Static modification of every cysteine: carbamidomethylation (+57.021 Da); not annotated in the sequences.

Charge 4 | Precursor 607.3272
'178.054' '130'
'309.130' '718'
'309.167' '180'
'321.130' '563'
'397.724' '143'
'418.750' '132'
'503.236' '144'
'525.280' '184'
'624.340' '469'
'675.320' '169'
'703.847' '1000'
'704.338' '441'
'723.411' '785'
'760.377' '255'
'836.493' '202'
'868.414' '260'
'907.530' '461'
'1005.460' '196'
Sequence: VRPGDVVLALGSSGLHSN[Deamidated]GYSLAR - 75% or something unlisted - 25%
Neutral mass: 2425.280 Da
Fragment assignments: 418.750 = b8(2+); 503.236 = y9(2+); 525.280 = b5; 624.340 = b6; 675.320 = y13(2+); 723.411 = b7; 760.377 = y15(2+); 836.493 = b8; 868.414 = y8; 907.530 = b9; 1005.460 = y9

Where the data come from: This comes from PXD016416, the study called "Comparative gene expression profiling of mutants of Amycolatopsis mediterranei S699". The sample originates from Amycolatopsis mediterranei S699. Sample details: material: cells. Peptides were generated by digestion with trypsin. What were the spectra measured on? Q Exactive.